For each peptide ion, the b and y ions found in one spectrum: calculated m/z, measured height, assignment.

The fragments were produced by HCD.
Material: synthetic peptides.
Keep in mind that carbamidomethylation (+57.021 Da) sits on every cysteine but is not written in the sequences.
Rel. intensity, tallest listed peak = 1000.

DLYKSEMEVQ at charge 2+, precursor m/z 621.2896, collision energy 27
BEGIN PEAKS
(147.076, 1000) [y1]
(229.118, 140) [b2]
(246.145, 290) [y2]
(375.187, 20) [y3]
(392.182, 40) [b3]
(498.721, 50) [b8^2]
(506.228, 20) [y4]
(520.277, 20) [b4]
(607.309, 30) [b5]
(736.351, 60) [b6]
(850.398, 60) [y7]
(867.392, 150) [b7]
(996.434, 340) [b8]
(1013.461, 130) [y8]
(1095.503, 210) [b9]
END PEAKS

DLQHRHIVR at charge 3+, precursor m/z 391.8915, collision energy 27
BEGIN PEAKS
(175.119, 163) [y1]
(229.118, 81) [b2]
(262.669, 93) [y4^2]
(274.187, 93) [y2]
(325.672, 35) [b5^2]
(340.719, 186) [y5^2]
(387.271, 128) [y3]
(394.202, 47) [b6^2]
(409.249, 756) [y6^2]
(450.744, 12) [b7^2]
(473.278, 1000) [y7^2]
(494.236, 12) [b4]
(500.278, 23) [b8^2]
(524.330, 116) [y4]
(529.820, 58) [y8^2]
(650.337, 47) [b5]
(787.396, 12) [b6]
END PEAKS

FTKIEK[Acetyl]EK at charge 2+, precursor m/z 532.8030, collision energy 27
BEGIN PEAKS
(147.113, 100) [y1]
(249.123, 230) [b2]
(276.155, 50) [y2]
(377.218, 90) [b3]
(408.745, 1000) [y6^2]
(446.261, 140) [y3]
(459.269, 630) [y7^2]
(490.302, 140) [b4]
(575.304, 380) [y4]
(619.345, 60) [b5]
(688.388, 720) [y5]
(789.451, 50) [b6]
(816.483, 620) [y6]
(917.530, 110) [y7]
(918.493, 110) [b7]
END PEAKS

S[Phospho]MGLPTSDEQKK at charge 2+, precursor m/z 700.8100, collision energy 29
BEGIN PEAKS
(147.113, 30) [y1]
(275.208, 10) [y2]
(299.046, 110) [b2]
(356.068, 300) [b3]
(403.266, 10) [y3]
(466.738, 260) [y8^2]
(469.152, 30) [b4]
(523.280, 100) [y9^2]
(532.309, 30) [y4]
(551.791, 70) [y10^2]
(617.311, 40) [y11^2]
(647.336, 10) [y5]
(734.368, 40) [y6]
(835.416, 40) [y7]
(932.468, 1000) [y8]
(1045.552, 60) [y9]
(1102.574, 40) [y10]
END PEAKS

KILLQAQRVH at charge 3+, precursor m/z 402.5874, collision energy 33
BEGIN PEAKS
(156.077, 1000) [y1]
(242.186, 76) [b2]
(255.145, 101) [y2]
(270.156, 25) [y4^2]
(305.675, 76) [y5^2]
(355.270, 101) [b3]
(369.704, 190) [y6^2]
(411.246, 177) [y3]
(426.246, 266) [y7^2]
(468.354, 89) [b4]
(476.309, 38) [b8^2]
(482.788, 152) [y8^2]
(539.305, 304) [y4]
(610.342, 608) [y5]
(738.401, 430) [y6]
(851.485, 228) [y7]
(964.569, 38) [y8]
END PEAKS

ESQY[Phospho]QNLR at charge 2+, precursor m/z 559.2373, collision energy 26
BEGIN PEAKS
(175.119, 370) [y1]
(217.082, 50) [b2]
(288.203, 250) [y2]
(345.140, 20) [b3]
(402.246, 550) [y3]
(451.200, 590) [y6^2]
(494.716, 290) [y7^2]
(530.305, 690) [y4]
(588.170, 30) [b4]
(773.334, 1000) [y5]
(901.393, 140) [y6]
(943.356, 10) [b7]
(988.425, 20) [y7]
END PEAKS

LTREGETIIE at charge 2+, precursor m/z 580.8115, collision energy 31
BEGIN PEAKS
(148.060, 250) [y1]
(215.139, 30) [b2]
(261.145, 470) [y2]
(371.240, 20) [b3]
(394.201, 60) [b7^2]
(450.743, 60) [b8^2]
(507.285, 10) [b9^2]
(686.347, 80) [b6]
(787.394, 340) [b7]
(900.479, 1000) [b8]
(1013.563, 160) [b9]
END PEAKS